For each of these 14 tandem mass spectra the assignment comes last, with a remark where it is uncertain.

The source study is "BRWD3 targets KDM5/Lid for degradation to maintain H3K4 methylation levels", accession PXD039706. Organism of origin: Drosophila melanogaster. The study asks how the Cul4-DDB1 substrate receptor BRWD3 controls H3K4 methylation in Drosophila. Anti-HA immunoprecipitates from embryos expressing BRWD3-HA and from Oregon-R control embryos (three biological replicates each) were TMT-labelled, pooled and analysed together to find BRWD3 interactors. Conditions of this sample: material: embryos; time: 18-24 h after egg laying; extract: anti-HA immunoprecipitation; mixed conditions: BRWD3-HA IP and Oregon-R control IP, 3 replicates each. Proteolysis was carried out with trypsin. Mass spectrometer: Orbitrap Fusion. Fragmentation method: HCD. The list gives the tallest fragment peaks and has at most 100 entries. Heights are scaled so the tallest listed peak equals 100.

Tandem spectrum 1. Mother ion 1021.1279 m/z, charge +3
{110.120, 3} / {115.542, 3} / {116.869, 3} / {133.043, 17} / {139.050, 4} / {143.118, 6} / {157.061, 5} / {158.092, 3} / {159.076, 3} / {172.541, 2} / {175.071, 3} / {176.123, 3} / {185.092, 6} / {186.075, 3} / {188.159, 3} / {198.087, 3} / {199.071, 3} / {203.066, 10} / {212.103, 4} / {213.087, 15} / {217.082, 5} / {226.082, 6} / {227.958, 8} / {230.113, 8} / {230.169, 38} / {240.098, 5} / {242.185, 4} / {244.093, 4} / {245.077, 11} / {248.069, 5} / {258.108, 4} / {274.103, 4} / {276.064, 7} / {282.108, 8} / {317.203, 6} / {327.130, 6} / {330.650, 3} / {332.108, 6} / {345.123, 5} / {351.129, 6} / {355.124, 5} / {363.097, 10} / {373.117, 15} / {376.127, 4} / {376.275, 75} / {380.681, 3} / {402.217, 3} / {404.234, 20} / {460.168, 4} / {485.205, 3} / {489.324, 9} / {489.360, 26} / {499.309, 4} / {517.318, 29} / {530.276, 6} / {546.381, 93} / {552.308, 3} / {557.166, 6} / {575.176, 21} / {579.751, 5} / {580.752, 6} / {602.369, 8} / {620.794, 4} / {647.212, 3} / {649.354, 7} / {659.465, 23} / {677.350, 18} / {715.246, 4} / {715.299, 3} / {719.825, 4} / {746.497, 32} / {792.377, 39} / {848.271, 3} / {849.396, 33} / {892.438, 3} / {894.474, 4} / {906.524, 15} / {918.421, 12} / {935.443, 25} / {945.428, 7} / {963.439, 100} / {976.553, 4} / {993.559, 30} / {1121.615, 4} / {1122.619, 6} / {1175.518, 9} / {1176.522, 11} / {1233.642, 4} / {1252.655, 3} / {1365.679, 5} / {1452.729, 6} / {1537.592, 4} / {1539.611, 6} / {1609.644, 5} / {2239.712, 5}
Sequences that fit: {"[+229.1629]-SSIC[+57.0215]DGNPDC[+57.0215]SDASDEQSC[+57.0215]SLGLK[+229.1629] via the M+1 peak": "firm, 99%"}
Fragment assignments:
133.043 imm(C(cam))
159.076 int(AS)
175.071 int(SD-CO)
185.092 int(PD-CO)
203.066 int(SD)
212.103 int(NP)
213.087 int(PD)
217.082 int(DE-CO)
230.113 int(EQ-CO)
230.169 whole tag
240.098 int(EQ-H2O)
245.077 int(DE)
248.069 int(C[+57.0215]S)
258.108 int(EQ)
274.103 int(SDA)
276.064 int(C[+57.0215]D)
317.203 b1
327.130 int(NPD)
332.108 int(SDE)
363.097 int(DC[+57.0215]S)
373.117 int(PDC[+57.0215])
376.127 int(QSC[+57.0215])
376.275 y1
404.234 b2
460.168 int(SDEQ)
489.324 a3
489.360 y2
499.309 b3-H2O
517.318 b3
546.381 y3
552.308 y8-H2O 2+
575.176 int(PDC[+57.0215]SD)
649.354 a4
659.465 y4
677.350 b4
746.497 y5
792.377 b5
849.396 b6
906.524 y6
935.443 a7
945.428 b7-H2O
963.439 b7
993.559 y7
1121.615 y8
1122.619 y8 iso1
1175.518 b9
1176.522 b9 iso1
1233.642 y9-NH3
1365.679 y10
1452.729 y11

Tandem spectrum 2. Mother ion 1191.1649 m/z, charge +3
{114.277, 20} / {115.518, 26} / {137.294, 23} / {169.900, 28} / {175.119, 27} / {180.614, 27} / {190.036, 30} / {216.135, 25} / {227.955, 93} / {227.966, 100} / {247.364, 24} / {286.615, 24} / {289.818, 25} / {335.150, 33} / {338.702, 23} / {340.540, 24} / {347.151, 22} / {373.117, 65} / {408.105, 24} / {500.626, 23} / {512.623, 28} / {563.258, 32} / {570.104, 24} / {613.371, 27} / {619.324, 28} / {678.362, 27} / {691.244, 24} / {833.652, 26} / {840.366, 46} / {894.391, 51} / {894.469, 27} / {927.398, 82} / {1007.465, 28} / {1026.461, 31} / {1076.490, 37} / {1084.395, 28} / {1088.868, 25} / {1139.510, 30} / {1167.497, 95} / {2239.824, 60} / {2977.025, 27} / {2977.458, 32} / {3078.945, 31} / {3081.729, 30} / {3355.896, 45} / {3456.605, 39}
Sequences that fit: {"[+229.1629]-DASGSC[+57.0215]SLC[+57.0215]PC[+57.0215]DVSNTESC[+57.0215]DLVSGGYVEC[+57.0215]R via the M+1 peak": "good, 90%"}
Fragment assignments:
175.119 y1
335.150 y2
373.117 int(PC[+57.0215]D)
563.258 y4
840.366 y7
927.398 y8
1007.465 b8
1026.461 y9
1167.497 b9

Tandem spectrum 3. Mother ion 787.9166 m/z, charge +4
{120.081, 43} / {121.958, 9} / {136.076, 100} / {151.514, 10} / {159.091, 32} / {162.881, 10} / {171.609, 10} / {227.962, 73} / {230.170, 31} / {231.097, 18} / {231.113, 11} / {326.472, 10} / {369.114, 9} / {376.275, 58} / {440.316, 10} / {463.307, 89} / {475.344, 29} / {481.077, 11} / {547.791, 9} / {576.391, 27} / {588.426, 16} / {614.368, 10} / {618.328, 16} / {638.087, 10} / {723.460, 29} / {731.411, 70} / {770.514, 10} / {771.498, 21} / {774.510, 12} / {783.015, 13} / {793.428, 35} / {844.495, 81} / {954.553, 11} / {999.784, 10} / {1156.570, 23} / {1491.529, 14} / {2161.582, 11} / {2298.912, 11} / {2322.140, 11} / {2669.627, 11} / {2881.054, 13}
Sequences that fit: {"[+229.1629]-VSDSLLISTVGESGDTEQFTEFISK[+229.1629] via the M+1 peak": "good, 90%"}
Fragment assignments:
120.081 imm(F)
230.170 whole tag
376.275 y1
463.307 y2
576.391 y3
618.328 b4
723.460 y4
731.411 b5
844.495 b6

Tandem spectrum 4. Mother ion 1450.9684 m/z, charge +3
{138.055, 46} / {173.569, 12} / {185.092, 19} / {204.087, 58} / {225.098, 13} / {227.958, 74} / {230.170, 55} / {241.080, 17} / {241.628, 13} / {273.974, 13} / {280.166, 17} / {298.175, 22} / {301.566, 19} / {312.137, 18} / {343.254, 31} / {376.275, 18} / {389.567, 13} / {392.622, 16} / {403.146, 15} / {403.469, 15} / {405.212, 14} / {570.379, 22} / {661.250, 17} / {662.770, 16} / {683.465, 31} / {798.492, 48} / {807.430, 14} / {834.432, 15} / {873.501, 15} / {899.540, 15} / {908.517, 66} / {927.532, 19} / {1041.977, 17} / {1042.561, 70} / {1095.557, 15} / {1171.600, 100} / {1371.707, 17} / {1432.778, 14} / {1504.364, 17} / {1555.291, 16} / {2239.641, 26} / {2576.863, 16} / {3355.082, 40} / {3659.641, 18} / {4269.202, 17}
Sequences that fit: {"[+229.1629]-LGLGIDEDEPMTTDDAQSAGDAPSLVEDTEDASHM[+15.9949]EEVD via the M+1 peak": "speculative, 30%", "[+229.1629]-LGLGIDEDEPM[+15.9949]TTDDAQSAGDAPSLVEDTEDASHMEEVD via the M+1 peak": "speculative, 20%"}
Localization is not certain.
Fragment assignments for the first candidate:
230.170 whole tag
280.166 int(PSL-H2O)
298.175 int(PSL)
343.254 b1
403.146 int(TDDA)
570.379 b4
661.250 int(PMTTDD)
683.465 b5
798.492 b6
899.540 a7
927.532 b7
1042.561 b8
1171.600 b9

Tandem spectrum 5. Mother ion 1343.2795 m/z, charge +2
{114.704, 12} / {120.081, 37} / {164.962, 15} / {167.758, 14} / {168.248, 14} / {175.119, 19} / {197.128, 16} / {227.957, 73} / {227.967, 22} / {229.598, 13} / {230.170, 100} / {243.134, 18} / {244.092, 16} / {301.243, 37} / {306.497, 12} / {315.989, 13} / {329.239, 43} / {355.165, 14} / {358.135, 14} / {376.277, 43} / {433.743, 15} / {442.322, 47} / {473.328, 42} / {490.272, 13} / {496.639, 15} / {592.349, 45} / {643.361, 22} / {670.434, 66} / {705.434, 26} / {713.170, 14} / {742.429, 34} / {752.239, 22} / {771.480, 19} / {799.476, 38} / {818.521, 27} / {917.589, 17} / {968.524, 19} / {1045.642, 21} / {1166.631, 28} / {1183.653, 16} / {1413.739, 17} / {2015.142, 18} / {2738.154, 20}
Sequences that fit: {"[+229.1629]-VLLDEPTQSSNILQVLLSEK[+229.1629] via the M+1 peak": "firm, 99%"}
Fragment assignments:
230.170 whole tag
301.243 a1
329.239 b1
376.277 y1
442.322 b2
592.349 y3
670.434 b4
705.434 y4
771.480 a5
799.476 b5
818.521 y5
917.589 y6
1045.642 y7
1413.739 b11
2015.142 y16

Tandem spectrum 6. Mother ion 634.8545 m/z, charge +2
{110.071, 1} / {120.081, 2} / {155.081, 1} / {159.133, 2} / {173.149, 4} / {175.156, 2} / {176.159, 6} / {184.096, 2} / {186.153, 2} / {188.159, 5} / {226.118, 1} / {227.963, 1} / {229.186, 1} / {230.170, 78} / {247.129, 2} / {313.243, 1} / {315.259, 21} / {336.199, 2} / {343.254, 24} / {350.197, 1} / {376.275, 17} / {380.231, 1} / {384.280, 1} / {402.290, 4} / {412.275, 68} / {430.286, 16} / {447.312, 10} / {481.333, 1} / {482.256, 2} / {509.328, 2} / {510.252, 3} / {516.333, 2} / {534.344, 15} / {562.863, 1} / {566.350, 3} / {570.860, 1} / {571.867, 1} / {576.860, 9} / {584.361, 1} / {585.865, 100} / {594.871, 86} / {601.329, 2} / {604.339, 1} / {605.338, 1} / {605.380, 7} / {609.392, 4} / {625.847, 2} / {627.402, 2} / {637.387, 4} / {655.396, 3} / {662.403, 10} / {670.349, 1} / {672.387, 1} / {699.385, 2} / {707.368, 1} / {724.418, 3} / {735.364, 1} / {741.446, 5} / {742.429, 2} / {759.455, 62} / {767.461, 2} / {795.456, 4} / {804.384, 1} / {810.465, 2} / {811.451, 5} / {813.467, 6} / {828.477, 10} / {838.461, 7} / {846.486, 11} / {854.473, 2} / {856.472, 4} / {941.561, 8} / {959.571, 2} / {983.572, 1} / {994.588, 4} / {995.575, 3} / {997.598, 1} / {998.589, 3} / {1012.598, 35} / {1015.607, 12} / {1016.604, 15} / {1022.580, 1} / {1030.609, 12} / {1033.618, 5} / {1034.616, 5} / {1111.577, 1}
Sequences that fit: {"[+229.1629]-LS[+79.9663]PGASAK[+229.1629]": "firm, 99%"}
Fragment assignments:
155.081 int(PG)
226.118 int(PGA)
230.170 whole tag
315.259 a1
343.254 b1
376.275 y1
380.231 y6 2+
412.275 b2-H3PO4
430.286 y2-NH3
447.312 y2
482.256 a2
509.328 b3-H3PO4
510.252 b2
516.333 y3-H2O
534.344 y3
566.350 b4-H3PO4
585.865 prec-H3PO4 2+
605.380 y4
625.847 prec-H2O 2+
637.387 b5-H3PO4
662.403 y5
707.368 a5
724.418 b6-H3PO4
735.364 b5
741.446 y6-H2O
742.429 y6-NH3
759.455 y6
795.456 b7-H3PO4
804.384 b6-H2O
828.477 y7-H3PO4

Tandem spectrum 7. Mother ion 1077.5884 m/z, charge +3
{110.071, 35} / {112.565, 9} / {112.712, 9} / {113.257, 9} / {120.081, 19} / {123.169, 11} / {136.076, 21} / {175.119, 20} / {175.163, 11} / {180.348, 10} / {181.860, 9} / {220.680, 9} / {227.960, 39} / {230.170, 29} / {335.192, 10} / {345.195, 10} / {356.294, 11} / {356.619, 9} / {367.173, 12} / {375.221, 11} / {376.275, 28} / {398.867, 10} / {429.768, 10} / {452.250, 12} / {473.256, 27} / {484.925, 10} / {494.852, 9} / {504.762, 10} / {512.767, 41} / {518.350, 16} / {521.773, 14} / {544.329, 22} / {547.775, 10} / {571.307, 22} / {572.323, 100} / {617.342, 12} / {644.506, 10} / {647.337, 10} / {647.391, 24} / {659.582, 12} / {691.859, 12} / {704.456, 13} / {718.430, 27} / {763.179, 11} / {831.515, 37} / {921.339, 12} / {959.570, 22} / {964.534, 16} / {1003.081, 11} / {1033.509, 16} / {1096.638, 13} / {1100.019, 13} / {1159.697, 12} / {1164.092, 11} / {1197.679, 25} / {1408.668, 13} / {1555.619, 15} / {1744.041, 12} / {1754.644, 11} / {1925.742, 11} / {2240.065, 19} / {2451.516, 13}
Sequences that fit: {"[+229.1629]-DAGVPNSTAVTSAVYSALVTHQIAEAAK[+229.1629] via the M+1 peak": "good, 90%"}
Fragment assignments:
110.071 imm(H)
136.076 imm(Y)
230.170 whole tag
345.195 b1
367.173 int(THQ)
376.275 y1
473.256 b3
518.350 y3
544.329 a4
572.323 b4
647.391 y4
718.430 y5
831.515 y6
959.570 y7
1096.638 y8
1197.679 y9

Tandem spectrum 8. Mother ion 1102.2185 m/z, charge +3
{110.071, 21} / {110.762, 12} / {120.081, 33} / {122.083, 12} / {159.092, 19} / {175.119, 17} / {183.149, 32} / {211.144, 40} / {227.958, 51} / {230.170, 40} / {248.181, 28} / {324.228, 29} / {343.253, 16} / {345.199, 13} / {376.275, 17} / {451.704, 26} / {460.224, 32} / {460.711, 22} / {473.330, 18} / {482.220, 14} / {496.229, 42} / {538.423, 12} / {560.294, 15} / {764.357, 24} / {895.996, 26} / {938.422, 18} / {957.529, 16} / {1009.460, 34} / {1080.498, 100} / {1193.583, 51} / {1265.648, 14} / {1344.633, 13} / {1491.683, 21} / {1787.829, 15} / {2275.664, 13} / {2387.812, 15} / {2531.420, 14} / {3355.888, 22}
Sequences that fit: {"[+229.1629]-C[+57.0215]SWTSSAALPLLVNLNDC[+57.0215]DVALNHTFR via the M+1 peak": "good, 85%"}
Fragment assignments:
110.071 imm(H)
120.081 imm(F)
159.092 imm(W)
175.119 y1
230.170 whole tag
324.228 int(LPL)
560.294 y4
764.357 b4
938.422 b6
957.529 y8
1009.460 b7
1080.498 b8
1193.583 b9

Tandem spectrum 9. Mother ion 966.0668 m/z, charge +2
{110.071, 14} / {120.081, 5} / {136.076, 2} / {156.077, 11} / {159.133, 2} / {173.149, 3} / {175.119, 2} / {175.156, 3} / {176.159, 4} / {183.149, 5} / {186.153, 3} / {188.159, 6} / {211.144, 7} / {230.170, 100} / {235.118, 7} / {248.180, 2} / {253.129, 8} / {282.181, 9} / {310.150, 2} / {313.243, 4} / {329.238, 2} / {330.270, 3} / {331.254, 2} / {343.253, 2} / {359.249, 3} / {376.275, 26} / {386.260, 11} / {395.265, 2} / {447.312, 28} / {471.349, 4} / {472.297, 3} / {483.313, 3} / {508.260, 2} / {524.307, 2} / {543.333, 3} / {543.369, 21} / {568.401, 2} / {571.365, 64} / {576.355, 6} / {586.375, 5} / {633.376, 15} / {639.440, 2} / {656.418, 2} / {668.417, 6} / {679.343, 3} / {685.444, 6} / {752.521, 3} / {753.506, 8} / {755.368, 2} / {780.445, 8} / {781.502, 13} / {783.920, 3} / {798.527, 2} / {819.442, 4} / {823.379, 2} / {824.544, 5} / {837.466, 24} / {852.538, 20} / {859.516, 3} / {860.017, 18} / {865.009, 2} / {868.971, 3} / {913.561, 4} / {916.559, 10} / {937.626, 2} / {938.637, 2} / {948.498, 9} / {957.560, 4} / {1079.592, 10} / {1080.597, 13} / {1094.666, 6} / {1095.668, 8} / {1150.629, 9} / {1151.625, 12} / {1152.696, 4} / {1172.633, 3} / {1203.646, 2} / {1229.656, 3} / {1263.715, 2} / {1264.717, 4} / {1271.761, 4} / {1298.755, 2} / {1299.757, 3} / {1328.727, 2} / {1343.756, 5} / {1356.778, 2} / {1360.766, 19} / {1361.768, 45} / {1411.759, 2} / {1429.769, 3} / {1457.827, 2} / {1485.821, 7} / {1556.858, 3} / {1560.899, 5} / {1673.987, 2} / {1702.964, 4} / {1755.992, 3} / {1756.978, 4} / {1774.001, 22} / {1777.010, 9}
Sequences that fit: {"[+229.1629]-IK[+100.0160]PLAIEGFGEAK[+229.1629]": "good, 90%"}
Fragment assignments:
120.081 imm(F)
230.170 whole tag
282.181 int(PLA)
343.253 b1
359.249 y1-NH3
376.275 y1
395.265 int(PLAI)
447.312 y2
483.313 b6 2+
524.307 int(PLAIE)
543.369 a2
571.365 b2
576.355 y3
633.376 y4
668.417 b3
753.506 a4
780.445 y5
781.502 b4
824.544 a5
837.466 y6
852.538 b5
948.498 y7-H2O
957.560 prec-NH3 2+
1079.592 y8
1094.666 b7
1095.668 b7 iso1
1150.629 y9
1151.625 y9 iso1
1263.715 y10
1298.755 b9
1299.757 b9 iso1
1360.766 y11

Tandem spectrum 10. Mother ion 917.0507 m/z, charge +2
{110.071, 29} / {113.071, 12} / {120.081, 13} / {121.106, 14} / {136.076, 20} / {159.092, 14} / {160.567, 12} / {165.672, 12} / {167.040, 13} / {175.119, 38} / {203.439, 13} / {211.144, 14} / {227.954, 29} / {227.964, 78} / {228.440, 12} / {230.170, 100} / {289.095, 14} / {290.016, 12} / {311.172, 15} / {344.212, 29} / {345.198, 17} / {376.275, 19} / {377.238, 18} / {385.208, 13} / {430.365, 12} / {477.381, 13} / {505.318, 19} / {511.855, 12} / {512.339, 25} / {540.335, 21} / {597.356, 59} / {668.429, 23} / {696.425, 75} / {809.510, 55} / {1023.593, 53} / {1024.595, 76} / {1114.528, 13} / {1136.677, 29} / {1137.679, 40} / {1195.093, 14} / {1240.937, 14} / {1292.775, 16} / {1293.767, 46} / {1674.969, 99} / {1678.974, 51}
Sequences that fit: {"[+229.1629]-GGPVGVIPGGVIGSAPLR via the M+1 peak": "good, 90%"}
Fragment assignments:
175.119 y1
230.170 whole tag
311.172 int(GPVG)
344.212 b2
512.339 a4
540.335 b4
597.356 b5
668.429 a6
696.425 b6
809.510 b7
1023.593 y11
1024.595 y11 iso1
1136.677 y12
1137.679 y12 iso1
1292.775 y14
1293.767 y14 iso1

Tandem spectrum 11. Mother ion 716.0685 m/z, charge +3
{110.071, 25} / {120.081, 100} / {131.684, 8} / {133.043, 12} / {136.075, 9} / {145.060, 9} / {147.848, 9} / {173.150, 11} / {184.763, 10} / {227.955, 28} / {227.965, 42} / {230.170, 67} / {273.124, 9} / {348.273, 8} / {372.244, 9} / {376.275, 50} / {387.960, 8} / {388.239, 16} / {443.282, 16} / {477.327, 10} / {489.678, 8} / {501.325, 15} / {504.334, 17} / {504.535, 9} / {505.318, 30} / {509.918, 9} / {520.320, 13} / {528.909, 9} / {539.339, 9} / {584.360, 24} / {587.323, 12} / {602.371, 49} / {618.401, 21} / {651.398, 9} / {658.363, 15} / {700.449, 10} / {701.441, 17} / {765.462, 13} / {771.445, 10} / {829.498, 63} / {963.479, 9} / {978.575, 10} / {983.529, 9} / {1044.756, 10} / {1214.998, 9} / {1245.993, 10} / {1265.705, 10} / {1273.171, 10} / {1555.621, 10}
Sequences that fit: {"[+229.1629]-SALTVQFVSGC[+57.0215]FIEK[+229.1629] via the M+2 peak": "firm, 99%"}
Fragment assignments:
120.081 imm(F)
133.043 imm(C(cam))
145.060 int(SG)
230.170 whole tag
376.275 y1
388.239 b2
501.325 b3
505.318 y2
584.360 b4-H2O
602.371 b4
618.401 y3
701.441 b5
765.462 y4
829.498 b6

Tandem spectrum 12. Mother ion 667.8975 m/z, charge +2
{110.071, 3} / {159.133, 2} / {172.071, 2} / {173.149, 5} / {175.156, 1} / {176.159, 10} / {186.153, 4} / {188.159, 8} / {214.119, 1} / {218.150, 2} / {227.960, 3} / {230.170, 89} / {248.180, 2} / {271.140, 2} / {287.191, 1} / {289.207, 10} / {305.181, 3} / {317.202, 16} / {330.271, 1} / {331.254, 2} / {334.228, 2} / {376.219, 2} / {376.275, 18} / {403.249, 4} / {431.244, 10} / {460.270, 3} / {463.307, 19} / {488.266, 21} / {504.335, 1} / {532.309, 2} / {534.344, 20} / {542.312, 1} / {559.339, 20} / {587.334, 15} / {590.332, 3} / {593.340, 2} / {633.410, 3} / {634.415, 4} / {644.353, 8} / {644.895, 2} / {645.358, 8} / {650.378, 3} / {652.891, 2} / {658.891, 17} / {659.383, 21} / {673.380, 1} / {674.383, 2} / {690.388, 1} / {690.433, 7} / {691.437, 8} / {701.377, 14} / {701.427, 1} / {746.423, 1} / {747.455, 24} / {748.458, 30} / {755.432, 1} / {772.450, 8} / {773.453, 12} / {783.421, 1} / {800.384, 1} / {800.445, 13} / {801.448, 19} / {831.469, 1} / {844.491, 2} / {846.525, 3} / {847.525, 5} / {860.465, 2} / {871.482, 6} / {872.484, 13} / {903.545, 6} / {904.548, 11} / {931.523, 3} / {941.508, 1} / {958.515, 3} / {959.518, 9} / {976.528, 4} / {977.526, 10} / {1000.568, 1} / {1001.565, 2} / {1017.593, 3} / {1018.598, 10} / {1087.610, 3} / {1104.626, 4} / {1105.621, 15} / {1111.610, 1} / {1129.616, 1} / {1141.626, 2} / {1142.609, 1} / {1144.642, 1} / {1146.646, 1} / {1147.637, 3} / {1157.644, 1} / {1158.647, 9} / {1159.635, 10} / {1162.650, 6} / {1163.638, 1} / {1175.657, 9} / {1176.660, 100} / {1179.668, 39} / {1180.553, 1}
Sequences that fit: {"[+229.1629]-SNGVGGVASK[+229.1629] via the M+1 peak": "firm, 99%"}
Fragment assignments:
214.119 int(GVG)
230.170 whole tag
271.140 int(NGV)
289.207 a1
317.202 b1
376.275 y1
403.249 a2
431.244 b2
460.270 a3
463.307 y2
488.266 b3
534.344 y3
559.339 a4
587.334 b4
633.410 y4
634.415 y4 iso1
644.353 b5
645.358 b5 iso1
673.380 a6
674.383 a6 iso1
690.433 y5
691.437 y5 iso1
701.377 b6
747.455 y6
748.458 y6 iso1
772.450 a7
773.453 a7 iso1
783.421 b7-NH3
800.445 b7
801.448 b7 iso1
846.525 y7
847.525 y7 iso1
871.482 b8
872.484 b8 iso1
903.545 y8
904.548 y8 iso1
958.515 b9
959.518 b9 iso1
1000.568 y9-NH3
1001.565 y9-NH3 iso1
1017.593 y9
1018.598 y9 iso1

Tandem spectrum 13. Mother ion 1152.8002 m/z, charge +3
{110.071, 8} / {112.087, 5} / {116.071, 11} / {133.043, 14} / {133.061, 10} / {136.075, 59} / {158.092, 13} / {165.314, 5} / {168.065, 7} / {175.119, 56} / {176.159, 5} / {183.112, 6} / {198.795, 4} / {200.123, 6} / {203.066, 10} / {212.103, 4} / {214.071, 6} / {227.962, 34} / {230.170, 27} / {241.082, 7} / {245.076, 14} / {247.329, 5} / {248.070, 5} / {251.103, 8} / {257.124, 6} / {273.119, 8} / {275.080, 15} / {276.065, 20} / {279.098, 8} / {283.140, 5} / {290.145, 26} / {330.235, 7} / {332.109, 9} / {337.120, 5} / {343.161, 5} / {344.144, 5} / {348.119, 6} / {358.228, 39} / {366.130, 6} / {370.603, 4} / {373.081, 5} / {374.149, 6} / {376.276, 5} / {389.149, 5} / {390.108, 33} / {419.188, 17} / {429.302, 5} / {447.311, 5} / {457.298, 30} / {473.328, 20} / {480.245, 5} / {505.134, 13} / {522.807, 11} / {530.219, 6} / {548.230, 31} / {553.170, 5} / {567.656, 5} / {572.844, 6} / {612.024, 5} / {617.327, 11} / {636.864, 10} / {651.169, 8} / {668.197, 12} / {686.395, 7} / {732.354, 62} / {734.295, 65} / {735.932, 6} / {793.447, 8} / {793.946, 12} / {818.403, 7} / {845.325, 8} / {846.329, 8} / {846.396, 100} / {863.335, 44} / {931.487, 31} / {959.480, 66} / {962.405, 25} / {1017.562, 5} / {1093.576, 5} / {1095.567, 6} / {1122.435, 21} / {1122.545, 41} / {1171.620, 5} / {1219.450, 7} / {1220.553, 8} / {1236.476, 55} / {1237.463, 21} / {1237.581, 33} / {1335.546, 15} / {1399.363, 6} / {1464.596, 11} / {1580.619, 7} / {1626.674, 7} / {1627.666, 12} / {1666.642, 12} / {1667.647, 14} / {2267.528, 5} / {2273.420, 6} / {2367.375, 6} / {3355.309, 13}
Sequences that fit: {"[+229.1629]-QVC[+57.0215]DNIYDC[+57.0215]NDYSDEVNC[+57.0215]VEGEEEDR via the M+1 peak": "firm, 98%"}
Fragment assignments:
112.087 imm(R-NH3)
133.043 imm(C(cam))
136.075 imm(Y)
158.092 y1-NH3
175.119 y1
203.066 int(SD)
230.170 whole tag
245.076 int(DE)
248.070 int(C[+57.0215]D-CO)
251.103 int(YS)
273.119 y2-NH3
275.080 int(C[+57.0215]N)
276.065 int(C[+57.0215]D)
279.098 int(YD)
290.145 y2
330.235 a1
332.109 int(SDE)
343.161 int(DNI)
344.144 int(DEV)
348.119 int(DYS-H2O)
358.228 b1
366.130 int(DYS)
374.149 int(VNC[+57.0215])
389.149 int(C[+57.0215]VE)
390.108 int(C[+57.0215]DN)
419.188 y3
429.302 a2
457.298 b2
505.134 int(DC[+57.0215]ND)
530.219 y4-H2O
548.230 y4
553.170 int(YDC[+57.0215]N)
617.327 b3
732.354 b4
734.295 y6
818.403 a5
845.325 y7-H2O
846.329 y7-H2O iso1
846.396 b5
863.335 y7
931.487 a6
959.480 b6
962.405 y8
1122.435 y9
1122.545 b7
1219.450 y10-NH3
1220.553 b8-NH3
1236.476 y10
1237.581 b8
1335.546 y11
1464.596 y12
1626.674 b11
1627.666 b11 iso1
1666.642 y14
1667.647 y14 iso1

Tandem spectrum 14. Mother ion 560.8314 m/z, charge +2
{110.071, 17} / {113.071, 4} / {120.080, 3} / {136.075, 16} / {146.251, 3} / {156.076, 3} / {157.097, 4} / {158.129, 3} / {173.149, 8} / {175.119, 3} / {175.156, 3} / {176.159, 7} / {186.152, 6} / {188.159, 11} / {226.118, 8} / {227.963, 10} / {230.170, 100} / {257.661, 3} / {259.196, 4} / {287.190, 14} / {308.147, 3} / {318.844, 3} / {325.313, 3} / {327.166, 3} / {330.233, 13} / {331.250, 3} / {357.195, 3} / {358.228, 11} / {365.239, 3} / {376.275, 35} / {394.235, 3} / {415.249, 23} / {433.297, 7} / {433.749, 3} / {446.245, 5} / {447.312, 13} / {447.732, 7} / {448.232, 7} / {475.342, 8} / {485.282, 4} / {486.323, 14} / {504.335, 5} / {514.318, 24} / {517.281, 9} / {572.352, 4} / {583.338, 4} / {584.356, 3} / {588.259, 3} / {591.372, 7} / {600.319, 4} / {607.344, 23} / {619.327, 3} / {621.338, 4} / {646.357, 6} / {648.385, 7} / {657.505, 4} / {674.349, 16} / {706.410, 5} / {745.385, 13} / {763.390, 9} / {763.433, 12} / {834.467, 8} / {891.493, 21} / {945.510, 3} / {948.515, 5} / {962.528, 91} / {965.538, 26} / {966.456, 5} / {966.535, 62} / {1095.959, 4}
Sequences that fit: {"[+229.1629]-GAGVC[+57.0215]AK[+229.1629]": "firm, 99%"}
Fragment assignments:
230.170 whole tag
259.196 a1
287.190 b1
330.233 a2
358.228 b2
376.275 y1
415.249 b3
447.312 y2
486.323 a4
514.318 b4
607.344 y3
646.357 a5
674.349 b5
706.410 y4
745.385 b6
763.433 y5
834.467 y6